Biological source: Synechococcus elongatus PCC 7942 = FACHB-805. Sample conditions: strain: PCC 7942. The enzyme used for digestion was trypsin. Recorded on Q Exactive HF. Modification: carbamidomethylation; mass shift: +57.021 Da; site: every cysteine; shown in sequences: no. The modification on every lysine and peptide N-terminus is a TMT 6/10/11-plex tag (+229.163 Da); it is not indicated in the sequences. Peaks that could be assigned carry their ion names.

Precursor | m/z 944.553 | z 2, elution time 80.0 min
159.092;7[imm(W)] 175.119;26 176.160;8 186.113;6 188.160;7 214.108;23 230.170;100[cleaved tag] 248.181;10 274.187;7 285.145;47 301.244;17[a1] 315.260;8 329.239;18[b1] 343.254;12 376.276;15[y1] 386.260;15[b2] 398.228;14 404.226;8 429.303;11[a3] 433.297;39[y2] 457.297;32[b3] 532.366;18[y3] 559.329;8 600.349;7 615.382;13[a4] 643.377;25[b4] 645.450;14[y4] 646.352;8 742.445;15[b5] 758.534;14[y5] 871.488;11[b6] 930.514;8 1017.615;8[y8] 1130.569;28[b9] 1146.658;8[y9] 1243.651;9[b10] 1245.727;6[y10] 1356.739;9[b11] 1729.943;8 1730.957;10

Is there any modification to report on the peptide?
No reportable modification.

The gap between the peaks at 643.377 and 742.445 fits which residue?
The gap comes to 99.068. The residue that fits is valine (V), residue mass 99.068.

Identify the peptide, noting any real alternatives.
  VGAWVESGDILVGK	99%